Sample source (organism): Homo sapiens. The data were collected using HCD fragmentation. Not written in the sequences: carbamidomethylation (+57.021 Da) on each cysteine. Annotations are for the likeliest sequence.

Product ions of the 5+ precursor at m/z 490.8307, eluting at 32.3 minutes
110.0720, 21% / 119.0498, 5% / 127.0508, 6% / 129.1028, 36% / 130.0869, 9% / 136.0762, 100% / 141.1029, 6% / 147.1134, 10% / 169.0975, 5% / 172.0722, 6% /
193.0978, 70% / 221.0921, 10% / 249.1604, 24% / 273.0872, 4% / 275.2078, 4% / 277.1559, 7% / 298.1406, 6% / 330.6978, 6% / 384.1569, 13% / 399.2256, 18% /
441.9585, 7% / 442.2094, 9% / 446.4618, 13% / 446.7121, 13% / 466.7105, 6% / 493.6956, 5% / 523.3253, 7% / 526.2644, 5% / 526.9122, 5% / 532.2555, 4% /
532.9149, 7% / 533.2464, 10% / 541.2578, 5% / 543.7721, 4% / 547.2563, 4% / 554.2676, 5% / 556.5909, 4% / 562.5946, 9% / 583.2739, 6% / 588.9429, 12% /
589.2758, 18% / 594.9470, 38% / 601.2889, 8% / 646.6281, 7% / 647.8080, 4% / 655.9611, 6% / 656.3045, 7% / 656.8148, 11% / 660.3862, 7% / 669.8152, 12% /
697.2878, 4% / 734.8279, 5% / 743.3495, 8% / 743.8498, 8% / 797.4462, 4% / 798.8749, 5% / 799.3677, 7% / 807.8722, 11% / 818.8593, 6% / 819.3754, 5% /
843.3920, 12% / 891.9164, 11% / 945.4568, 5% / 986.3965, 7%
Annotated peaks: y1 147.1134, y2 275.2078, y4 523.3253, y5 660.3862, y5^2+ 330.6978, y6 797.4462, y6^2+ 399.2256, y9^2+ 543.7721, y10^2+ 601.2889, y11^2+ 669.8152, y12^2+ 743.3495, y13^2+ 807.8722, y14^2+ 843.3920, y14^3+ 562.5946, y15^2+ 891.9164, y15^3+ 594.9470, b2 221.0921, b3 384.1569, b5 554.2676, y1-18 129.1028, y1-17 130.0869, b8-17 819.3754, a2 193.0978, a5 526.2644, PA-28 internal 141.1029, PA internal 169.0975, GN internal 172.0722, YL-28 internal 249.1604, YL internal 277.1559, PAE internal 298.1406, imm(H) 110.0720, imm(Y) 136.0762, y12^2+ 13C 743.8498
Candidate sequences:
#1 GYYLGNPAEFHDSSDHHTFKK (very high)
PTMs: none | Mass error: +3.4 ppm | Intensity explained: 70% | Source protein: Reticulocalbin-1 (RCN1, Q15293) | Residues: 146-166 | Organism: Homo sapiens | Residues the ladder does not order: G1-Y2, L4-G5, S13-D15, T18-F19